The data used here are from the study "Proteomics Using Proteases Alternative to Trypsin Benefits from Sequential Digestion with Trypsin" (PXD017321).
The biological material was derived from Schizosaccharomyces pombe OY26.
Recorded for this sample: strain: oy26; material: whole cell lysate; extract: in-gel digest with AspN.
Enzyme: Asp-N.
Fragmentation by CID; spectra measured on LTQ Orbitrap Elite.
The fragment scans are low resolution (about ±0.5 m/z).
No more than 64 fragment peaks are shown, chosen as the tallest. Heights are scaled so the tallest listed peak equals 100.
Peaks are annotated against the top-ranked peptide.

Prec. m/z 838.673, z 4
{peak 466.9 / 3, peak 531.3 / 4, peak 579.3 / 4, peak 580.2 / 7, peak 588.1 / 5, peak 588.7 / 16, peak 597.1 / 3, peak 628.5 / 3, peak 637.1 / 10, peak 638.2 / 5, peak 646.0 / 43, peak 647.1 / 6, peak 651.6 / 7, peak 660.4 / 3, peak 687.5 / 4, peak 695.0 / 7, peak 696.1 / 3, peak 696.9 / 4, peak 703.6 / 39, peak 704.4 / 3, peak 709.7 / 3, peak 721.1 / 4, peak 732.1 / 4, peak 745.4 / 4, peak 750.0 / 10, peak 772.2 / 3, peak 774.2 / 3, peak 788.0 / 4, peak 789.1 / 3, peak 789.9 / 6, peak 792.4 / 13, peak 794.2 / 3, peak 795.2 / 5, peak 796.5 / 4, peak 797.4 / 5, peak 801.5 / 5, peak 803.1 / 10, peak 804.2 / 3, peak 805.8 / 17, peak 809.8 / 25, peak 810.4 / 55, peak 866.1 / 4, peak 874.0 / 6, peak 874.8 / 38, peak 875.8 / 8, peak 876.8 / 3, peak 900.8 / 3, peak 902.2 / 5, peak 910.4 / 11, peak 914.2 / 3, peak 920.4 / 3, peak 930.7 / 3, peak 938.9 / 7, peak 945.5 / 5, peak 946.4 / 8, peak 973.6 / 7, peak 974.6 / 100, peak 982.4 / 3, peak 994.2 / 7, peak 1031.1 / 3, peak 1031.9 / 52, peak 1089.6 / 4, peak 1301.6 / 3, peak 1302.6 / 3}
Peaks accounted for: y16++ at 797.4, y18++ +PG at 874.8, y19++ +A at 910.4, y20++ +A at 945.5, b10++ at 588.7, b11++ +D at 646.0, b12++ +D at 703.6, b15++ +GAA at 803.1, y25-H2O+++ at 805.8, y22++ or b30+++ at 1031.9
Top candidate: DAGYRRAEKKDDGAAPGGFAPSFRGGFGRPVAA
Conf.: probable
Modified residues: none | Formula: C147H223N47O44 | Theoretical neutral mass: 3350.6657 Da | Matched intensity: 36% | Backbone bonds with an ion: 7 of 32 | Observed mass: 3350.663 Da | Order not fixed by the main ion series: D1-K10, P16-G17, G18-A33